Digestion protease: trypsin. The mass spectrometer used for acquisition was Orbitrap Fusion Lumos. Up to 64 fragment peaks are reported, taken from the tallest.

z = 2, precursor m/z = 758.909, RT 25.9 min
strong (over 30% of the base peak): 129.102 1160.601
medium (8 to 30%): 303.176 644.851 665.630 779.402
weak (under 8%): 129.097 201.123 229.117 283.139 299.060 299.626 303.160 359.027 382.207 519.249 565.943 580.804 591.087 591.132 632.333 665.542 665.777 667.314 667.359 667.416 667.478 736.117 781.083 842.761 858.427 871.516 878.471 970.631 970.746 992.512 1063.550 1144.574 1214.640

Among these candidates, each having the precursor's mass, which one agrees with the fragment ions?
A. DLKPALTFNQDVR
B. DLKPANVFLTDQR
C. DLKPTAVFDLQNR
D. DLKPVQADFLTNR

Answer: B, DLKPANVFLTDQR.

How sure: 0.99
Peak labels: 201.123 [a2], 229.117 [b2], 283.139 [internal PAN], 303.176 [y2], 382.207 [internal PANV], 519.249 [y4], 580.804 [y10 2+], 632.333 [y5], 644.851 [y11 2+], 779.402 [y6], 878.471 [y7], 992.512 [y8], 1063.550 [y9], 1160.601 [y10], 1214.640 [b11]